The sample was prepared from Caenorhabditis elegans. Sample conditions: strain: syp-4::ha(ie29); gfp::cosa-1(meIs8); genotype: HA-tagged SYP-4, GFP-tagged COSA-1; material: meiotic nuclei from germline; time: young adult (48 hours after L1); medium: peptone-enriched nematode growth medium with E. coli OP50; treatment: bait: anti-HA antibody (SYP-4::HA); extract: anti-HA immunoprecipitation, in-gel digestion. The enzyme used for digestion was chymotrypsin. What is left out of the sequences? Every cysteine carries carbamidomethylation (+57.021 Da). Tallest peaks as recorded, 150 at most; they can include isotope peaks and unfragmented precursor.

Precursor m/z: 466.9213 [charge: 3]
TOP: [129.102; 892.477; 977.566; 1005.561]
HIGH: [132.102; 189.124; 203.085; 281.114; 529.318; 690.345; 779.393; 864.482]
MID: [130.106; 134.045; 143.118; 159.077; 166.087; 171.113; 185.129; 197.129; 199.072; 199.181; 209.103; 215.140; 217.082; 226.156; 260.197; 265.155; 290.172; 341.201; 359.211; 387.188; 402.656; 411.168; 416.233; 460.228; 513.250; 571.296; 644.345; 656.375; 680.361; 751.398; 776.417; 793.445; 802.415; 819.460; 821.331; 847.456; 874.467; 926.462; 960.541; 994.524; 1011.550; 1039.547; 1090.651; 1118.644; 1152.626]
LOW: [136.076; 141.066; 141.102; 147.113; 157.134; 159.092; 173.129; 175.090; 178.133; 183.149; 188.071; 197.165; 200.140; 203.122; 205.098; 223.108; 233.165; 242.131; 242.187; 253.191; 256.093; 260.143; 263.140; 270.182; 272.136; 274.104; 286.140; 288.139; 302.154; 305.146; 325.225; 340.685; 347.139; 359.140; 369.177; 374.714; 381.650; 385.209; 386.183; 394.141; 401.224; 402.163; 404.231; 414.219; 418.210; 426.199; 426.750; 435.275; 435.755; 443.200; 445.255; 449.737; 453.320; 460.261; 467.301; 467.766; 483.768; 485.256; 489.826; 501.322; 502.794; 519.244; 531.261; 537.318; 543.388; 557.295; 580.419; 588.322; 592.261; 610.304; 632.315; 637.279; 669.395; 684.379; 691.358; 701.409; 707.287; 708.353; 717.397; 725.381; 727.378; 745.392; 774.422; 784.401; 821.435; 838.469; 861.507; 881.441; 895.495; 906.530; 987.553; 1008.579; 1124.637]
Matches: {"RDNGKHALIIFD": "99%"}
Mods: none | Protein match: ATP synthase subunit alpha, mitochondrial (atp-1, Q9XXK1) | Position in protein: 286-297 | Neutral mass: 1397.742 Da | Termini: one end was not made by the enzyme
Interpreted peaks: 134.05 y1, 272.14 b2, 281.11 y2, 386.18 b3, 435.28 int. HALI, 443.20 b4, 571.30 b5, 680.36 a6, 690.35 b6-H2O, 708.35 b6, 751.40 a7, 779.39 b7, 864.48 a8, 874.47 b8-H2O, 892.48 b8, 977.57 a9, 987.55 b9-H2O, 1005.56 b9, 1090.65 a10, 1118.64 b10